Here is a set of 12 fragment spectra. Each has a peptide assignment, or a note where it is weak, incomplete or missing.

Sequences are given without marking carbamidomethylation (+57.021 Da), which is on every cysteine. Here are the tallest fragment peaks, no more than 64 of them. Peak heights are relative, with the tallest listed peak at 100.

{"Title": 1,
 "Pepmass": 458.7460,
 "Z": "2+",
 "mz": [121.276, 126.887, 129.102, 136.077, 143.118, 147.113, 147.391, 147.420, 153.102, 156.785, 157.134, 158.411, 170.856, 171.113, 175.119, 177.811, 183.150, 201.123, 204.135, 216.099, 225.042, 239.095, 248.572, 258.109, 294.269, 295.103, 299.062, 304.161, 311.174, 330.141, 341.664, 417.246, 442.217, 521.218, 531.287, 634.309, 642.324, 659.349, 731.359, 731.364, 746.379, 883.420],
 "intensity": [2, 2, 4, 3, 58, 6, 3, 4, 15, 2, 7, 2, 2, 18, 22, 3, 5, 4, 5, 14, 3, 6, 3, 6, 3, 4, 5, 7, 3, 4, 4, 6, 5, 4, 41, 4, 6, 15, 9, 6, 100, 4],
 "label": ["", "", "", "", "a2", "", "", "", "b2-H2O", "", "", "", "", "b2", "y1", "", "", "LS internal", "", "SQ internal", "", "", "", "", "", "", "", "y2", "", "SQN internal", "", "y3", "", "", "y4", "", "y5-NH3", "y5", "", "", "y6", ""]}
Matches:
1. GLSQNLER (prob. 95%)
Stretches of unproven order: G1-L2

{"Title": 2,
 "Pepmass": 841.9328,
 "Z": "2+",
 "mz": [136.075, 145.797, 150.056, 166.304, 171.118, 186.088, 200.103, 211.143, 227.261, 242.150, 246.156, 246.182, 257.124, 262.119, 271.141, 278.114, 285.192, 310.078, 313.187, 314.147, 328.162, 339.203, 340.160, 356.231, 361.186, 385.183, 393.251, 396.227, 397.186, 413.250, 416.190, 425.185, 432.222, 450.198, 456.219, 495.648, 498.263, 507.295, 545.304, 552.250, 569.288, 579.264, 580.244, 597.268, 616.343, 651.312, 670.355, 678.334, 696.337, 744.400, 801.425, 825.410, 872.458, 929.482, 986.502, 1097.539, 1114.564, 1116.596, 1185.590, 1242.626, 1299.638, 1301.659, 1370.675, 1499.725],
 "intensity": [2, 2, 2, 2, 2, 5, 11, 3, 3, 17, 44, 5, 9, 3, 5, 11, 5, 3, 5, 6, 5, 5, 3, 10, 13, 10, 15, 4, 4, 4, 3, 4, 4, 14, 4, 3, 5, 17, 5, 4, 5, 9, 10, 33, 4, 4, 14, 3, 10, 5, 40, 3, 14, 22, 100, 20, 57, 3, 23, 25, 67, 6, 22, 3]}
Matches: no confident match

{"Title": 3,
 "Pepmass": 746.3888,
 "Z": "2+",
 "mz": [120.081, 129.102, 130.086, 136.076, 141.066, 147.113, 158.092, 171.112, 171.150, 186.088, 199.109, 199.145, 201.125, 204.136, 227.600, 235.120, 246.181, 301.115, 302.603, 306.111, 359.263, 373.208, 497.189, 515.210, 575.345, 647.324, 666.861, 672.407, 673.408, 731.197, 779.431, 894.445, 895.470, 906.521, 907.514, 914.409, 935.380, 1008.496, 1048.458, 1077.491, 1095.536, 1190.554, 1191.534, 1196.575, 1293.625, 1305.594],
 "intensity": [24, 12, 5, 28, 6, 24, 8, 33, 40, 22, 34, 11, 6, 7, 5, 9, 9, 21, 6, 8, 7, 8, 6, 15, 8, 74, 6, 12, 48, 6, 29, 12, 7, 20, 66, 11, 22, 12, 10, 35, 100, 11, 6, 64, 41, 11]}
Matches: unknown

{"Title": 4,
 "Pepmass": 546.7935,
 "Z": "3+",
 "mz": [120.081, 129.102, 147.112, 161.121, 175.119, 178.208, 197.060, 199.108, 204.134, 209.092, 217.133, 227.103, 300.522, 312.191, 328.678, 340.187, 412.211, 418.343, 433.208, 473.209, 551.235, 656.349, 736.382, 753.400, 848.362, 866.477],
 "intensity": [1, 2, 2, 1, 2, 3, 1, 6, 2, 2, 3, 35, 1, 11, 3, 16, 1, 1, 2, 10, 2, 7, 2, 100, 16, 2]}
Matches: unknown

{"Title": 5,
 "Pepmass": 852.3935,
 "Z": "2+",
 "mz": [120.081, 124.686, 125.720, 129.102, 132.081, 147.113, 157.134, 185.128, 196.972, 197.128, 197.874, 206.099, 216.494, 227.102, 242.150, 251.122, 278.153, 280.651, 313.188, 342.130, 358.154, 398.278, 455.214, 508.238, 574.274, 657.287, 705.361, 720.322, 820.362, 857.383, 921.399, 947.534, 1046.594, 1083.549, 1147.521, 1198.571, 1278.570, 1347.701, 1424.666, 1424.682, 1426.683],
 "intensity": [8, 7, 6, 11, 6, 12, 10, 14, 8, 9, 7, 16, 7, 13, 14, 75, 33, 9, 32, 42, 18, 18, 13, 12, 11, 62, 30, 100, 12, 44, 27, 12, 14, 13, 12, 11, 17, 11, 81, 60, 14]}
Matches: no reliable match

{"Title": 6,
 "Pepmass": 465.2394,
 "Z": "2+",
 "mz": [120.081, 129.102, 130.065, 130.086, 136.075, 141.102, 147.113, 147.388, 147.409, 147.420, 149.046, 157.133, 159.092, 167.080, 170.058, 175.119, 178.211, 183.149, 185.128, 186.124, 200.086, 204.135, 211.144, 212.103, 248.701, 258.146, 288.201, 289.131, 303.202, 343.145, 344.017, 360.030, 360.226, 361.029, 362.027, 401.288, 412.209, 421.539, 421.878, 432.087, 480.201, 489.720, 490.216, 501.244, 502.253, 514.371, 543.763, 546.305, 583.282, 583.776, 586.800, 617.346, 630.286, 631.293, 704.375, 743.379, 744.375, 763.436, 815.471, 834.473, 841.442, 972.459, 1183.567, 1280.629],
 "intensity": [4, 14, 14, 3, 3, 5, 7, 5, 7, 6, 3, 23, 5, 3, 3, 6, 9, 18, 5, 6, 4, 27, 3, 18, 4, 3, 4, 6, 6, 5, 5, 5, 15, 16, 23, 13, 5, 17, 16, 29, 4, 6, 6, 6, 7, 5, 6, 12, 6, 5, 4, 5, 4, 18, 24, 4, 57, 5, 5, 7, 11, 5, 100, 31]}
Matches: no reliable match

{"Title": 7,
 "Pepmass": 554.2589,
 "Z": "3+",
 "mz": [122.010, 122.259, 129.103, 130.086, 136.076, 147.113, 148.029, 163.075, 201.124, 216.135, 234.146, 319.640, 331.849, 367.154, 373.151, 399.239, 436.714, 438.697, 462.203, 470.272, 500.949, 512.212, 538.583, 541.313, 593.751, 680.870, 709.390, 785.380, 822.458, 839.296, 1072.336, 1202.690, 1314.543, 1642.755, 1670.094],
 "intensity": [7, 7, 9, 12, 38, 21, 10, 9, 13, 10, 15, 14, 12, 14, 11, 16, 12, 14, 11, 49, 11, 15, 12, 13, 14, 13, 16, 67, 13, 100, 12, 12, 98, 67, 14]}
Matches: no confident match

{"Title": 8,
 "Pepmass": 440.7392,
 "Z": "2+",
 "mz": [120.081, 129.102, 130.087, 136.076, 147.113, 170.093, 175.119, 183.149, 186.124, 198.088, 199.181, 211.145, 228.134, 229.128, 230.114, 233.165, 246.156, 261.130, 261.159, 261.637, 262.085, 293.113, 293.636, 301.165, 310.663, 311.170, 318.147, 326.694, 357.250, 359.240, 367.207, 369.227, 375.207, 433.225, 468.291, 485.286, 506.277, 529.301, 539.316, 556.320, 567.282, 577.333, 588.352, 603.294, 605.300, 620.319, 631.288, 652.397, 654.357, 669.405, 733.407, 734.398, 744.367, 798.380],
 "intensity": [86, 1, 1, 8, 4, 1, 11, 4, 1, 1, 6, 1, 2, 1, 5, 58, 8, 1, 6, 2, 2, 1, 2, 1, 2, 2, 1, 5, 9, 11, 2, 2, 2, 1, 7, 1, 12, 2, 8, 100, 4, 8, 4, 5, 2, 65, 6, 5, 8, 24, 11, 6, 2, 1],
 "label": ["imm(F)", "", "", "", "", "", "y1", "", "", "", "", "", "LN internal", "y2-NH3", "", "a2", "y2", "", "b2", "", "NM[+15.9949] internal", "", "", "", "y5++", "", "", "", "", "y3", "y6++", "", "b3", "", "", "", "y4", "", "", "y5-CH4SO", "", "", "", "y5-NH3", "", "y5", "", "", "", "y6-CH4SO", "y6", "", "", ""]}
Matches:
1. FLNM[+15.9949]IAR (prob. 95%)
Stretches of unproven order: none

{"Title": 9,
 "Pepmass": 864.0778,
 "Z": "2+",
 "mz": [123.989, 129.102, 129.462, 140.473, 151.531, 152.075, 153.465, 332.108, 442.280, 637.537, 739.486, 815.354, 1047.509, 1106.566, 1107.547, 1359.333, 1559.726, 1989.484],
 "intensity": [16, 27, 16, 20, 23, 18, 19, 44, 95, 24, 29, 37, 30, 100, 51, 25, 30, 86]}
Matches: none found

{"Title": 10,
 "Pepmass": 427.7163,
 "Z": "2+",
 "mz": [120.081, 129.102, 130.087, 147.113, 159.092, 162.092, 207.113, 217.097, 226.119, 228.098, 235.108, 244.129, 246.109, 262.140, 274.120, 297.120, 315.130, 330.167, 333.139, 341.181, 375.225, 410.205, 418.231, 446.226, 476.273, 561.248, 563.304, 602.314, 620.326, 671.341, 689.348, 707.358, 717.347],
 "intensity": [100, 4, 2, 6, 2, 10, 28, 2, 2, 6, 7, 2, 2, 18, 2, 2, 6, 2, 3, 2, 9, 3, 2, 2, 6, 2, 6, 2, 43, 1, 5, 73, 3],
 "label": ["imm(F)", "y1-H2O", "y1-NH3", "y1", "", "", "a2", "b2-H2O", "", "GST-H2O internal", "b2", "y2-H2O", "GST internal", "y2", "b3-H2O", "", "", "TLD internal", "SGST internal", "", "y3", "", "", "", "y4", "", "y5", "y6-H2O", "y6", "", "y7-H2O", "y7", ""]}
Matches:
1. FSGSTLDK (prob. 99%)
Stretches of unproven order: none

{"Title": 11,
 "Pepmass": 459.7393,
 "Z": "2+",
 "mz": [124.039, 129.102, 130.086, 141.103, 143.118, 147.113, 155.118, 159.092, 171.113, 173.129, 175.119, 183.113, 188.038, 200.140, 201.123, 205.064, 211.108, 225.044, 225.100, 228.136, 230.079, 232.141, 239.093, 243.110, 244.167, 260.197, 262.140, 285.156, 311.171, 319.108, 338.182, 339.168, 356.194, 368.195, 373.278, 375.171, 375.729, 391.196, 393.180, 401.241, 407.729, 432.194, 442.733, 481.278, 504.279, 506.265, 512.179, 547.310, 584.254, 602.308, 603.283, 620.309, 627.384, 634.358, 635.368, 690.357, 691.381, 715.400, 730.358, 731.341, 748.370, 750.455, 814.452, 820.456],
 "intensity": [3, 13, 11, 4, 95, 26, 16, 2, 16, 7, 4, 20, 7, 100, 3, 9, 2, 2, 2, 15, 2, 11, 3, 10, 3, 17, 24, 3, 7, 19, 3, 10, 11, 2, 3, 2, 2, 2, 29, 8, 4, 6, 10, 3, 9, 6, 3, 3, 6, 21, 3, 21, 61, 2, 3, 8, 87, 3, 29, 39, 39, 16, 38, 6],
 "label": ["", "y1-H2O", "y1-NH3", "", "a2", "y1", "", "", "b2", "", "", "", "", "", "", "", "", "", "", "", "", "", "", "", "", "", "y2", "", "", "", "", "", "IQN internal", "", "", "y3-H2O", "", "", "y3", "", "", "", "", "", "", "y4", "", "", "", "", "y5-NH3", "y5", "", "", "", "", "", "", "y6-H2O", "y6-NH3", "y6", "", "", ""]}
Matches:
1. GIQNIMDK (prob. 98%)
Stretches of unproven order: G1-I2

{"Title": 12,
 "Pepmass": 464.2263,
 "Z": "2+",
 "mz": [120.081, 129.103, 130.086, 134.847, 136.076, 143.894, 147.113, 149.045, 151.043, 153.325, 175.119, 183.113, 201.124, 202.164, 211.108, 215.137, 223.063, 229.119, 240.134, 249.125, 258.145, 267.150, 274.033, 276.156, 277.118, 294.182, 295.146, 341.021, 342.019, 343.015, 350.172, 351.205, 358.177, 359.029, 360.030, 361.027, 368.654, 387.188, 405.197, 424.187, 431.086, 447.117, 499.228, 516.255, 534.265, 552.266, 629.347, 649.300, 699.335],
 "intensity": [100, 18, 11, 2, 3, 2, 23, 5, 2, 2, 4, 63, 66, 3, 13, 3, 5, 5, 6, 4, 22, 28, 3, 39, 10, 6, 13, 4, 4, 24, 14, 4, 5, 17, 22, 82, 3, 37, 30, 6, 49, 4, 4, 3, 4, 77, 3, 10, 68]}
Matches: no reliable match

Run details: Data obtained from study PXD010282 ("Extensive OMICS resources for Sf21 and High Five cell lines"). Organisms in this study: Spodoptera frugiperda and Trichoplusia ni. Peptides were generated by digestion with trypsin. Where isotope peaks gave a fragment's charge, it was converted to its singly charged m/z.